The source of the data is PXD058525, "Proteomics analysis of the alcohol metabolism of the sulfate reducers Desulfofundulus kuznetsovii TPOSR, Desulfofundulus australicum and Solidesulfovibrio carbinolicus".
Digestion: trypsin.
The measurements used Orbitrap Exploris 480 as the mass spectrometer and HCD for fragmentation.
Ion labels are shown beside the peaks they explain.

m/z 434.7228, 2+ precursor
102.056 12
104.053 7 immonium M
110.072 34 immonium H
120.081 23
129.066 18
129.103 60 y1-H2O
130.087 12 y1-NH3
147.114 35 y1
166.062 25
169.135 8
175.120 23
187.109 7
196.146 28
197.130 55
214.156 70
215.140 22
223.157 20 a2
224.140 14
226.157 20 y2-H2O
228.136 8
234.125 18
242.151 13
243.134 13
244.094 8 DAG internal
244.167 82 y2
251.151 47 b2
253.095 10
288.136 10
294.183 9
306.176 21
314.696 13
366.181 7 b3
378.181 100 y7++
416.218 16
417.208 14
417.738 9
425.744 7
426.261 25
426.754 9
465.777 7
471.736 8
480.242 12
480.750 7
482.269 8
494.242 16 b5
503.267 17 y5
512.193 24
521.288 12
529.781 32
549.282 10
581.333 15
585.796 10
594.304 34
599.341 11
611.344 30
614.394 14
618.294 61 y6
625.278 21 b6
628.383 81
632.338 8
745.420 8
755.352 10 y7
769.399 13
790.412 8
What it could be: {"LHDAGMPK": 0.99}
Molecular formula: C37H61N11O11S; Theoretical neutral mass: 867.4273 Da; Mass error: +4.3 ppm; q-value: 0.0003; Cleavage: one end was not made by the enzyme